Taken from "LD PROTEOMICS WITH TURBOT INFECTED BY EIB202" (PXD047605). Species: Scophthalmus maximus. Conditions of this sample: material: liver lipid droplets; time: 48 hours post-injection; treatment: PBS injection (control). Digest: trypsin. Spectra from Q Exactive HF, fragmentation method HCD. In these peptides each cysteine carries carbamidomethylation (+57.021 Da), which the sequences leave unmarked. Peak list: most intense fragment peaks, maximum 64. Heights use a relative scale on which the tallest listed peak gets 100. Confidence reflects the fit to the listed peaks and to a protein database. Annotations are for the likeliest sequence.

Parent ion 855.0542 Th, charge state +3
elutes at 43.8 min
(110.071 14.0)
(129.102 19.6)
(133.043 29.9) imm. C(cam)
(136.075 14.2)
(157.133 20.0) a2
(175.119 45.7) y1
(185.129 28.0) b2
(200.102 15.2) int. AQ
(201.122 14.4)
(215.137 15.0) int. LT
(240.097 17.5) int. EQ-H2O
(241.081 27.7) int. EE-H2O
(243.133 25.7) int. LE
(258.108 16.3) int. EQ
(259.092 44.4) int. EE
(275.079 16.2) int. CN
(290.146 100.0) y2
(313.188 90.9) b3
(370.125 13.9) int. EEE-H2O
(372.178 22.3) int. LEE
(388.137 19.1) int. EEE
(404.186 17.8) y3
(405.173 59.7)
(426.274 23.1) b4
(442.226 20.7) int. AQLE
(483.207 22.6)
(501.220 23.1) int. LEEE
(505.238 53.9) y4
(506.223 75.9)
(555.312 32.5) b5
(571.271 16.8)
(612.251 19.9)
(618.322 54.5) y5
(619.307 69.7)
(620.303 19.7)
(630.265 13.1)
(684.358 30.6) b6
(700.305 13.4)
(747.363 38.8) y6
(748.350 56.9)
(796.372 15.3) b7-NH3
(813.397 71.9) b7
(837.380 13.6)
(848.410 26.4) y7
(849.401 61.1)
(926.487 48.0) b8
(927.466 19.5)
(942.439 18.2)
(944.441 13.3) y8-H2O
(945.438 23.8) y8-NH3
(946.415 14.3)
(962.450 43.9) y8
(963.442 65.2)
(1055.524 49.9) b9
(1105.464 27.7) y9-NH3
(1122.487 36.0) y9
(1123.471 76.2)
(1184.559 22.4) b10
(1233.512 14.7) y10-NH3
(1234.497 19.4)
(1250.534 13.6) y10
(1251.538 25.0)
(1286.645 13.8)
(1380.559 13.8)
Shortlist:
- IAQLEEELEEEQCNTELTNDR (near certain)
Modified residues: only the fixed ones
Explained intensity: 62%
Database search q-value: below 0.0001
Residues whose order the peaks leave open: I1-A2